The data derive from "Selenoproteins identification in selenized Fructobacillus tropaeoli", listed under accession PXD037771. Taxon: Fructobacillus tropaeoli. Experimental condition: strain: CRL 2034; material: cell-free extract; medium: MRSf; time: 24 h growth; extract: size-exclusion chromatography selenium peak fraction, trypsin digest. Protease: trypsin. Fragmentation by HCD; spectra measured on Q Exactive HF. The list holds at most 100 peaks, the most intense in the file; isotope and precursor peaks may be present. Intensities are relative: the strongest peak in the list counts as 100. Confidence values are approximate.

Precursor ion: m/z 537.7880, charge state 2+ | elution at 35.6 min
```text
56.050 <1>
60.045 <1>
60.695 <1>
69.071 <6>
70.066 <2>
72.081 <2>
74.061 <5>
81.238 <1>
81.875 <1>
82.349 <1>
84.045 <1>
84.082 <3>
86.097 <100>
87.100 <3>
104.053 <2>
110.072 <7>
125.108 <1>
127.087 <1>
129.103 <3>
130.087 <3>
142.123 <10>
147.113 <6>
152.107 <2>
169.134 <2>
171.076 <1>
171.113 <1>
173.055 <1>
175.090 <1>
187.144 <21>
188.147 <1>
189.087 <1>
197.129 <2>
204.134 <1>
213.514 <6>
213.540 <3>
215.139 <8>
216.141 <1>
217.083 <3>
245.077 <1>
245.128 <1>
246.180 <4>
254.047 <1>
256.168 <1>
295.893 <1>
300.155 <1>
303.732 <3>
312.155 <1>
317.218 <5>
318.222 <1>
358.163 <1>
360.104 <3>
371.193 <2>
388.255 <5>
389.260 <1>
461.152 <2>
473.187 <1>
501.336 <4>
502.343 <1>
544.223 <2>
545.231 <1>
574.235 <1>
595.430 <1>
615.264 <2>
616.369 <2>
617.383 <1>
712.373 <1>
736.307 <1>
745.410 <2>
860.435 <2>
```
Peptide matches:
  ITDEDIAAVK - 0.99
Mods: none
Chemical formula: C46H79N11O18
Matched intensity: 77%
Backbone bonds with an ion: 8 of 9
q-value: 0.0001
Residues the ladder does not order: I1-T2
Fragment annotation: y1 +K (147.113), y2 +V (246.180), y3 +A (317.218), y4 +A (388.255), y5 +I (501.336), y6 +D (616.369), y7 +E (745.410), y8 +D (860.435), b2 +IT (215.139), b5 +DED (574.235), y1-H2O (129.103), y1-NH3 (130.087), b2-H2O (197.129), b3-H2O (312.155), a2 (187.144), internal AV (171.113), internal TD-CO (189.087), internal TD (217.083), internal DE (245.077), internal DIA (300.155), internal EDI (358.163), internal DED (360.104), internal DIAA (371.193), internal TDED (461.152), internal DEDI (473.187), imm(V) (72.081), imm(T) (74.061), imm(E-H2O) (84.045), imm(K-NH3) (84.082), imm(L/I) (86.097), imm(L/I) iso1 (87.100), a2 iso1 (188.147), b2 iso1 (216.141), y3 iso1 (318.222), y4 iso1 (389.260), y5 iso1 (502.343)